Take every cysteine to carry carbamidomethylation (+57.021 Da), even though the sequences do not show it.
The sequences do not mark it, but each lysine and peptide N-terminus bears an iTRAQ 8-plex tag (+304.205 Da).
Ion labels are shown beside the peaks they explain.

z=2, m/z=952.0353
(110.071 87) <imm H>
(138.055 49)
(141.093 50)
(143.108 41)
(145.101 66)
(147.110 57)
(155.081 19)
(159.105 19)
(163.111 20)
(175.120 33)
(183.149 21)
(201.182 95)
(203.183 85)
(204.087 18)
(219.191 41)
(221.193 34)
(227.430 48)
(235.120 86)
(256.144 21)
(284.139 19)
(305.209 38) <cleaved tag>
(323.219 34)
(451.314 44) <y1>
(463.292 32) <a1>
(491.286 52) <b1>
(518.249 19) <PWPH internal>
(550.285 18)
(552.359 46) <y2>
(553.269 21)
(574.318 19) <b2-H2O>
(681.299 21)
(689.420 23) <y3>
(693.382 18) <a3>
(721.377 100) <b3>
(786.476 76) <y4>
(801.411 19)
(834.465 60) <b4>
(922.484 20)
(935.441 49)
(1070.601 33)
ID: WTELPWPHTK
Confidence: very strong, 99%
Modifications: only the fixed ones
Precursor error: -2.8 ppm
Matched intensity: 37%
Cleavages seen: 7 of 9
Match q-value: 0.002
Observed mass: 1902.056 Da
Order not shown by the fragments: T2-E3, P5-W6

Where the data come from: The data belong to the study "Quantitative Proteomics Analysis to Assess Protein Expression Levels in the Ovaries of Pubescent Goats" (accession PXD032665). The sample comes from Capra hircus. Sample conditions: strain: Anhui white goat; material: ovary; itraq mix: prepubertal and pubertal ovaries. The digestion used trypsin. Source instrument: Q Exactive HF.